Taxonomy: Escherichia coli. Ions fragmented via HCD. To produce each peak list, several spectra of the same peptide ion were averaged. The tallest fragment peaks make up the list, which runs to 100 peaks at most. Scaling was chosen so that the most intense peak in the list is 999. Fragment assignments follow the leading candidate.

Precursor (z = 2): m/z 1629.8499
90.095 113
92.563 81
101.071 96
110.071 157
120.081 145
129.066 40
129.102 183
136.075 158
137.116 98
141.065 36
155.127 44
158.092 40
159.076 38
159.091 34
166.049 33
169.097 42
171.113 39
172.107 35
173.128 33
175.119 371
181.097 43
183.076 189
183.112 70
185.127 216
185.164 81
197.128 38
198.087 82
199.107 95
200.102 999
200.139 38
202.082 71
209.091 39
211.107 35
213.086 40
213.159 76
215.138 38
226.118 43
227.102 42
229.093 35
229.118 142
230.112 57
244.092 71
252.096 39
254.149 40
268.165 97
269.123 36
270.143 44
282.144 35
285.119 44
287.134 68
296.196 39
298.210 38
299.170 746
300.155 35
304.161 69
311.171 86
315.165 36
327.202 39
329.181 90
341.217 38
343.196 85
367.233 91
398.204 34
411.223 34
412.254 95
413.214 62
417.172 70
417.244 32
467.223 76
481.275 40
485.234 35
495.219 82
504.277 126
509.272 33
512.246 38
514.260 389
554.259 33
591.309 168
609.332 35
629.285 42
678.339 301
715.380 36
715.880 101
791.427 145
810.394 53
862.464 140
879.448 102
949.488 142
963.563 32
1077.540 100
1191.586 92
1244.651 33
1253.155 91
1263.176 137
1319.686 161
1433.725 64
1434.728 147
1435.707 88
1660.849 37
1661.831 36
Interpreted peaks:
mz,ion
175.119,y1
304.161,y2
417.244,y3
504.277,y4
591.309,y5
678.339,y6
791.427,y7
862.464,y8
949.488,y9
1077.540,y10
1191.586,y11
1319.686,y12
1434.728,y13
1661.831,y15
200.102,b2
299.170,b3
412.254,b4
158.092,y1-17
287.134,y2-17
879.448,y16-18^2+
183.076,b2-17
282.144,b3-17
509.272,b5-17
609.332,b6-18
172.107,a2
141.065,SA-18 internal
159.076,SA internal
185.127,AL internal
185.164,VI-28 internal
197.128,IT-18 internal
202.082,NS internal
213.159,VI internal
215.138,IT internal
229.093,NN internal
229.118,IN(deam) internal
230.112,TQ internal
311.171,INT-18 internal
315.165,NSL internal
327.202,VIN internal
329.181,INT internal
341.217,QVI internal
343.196,ITQ internal
417.172,NTNS internal
101.071,imm(Q)
Ranking:
1. AQVINTNSLSLITQNNIN(deam)KNQSALSSSIER, probability 50%
2. AQVINTNSLSLITQN(deam)NINKNQSALSSSIER, probability 25%
3. AQVINTNSLSLITQNN(deam)INKNQSALSSSIER, probability 20%
The peaks do not settle the modification site.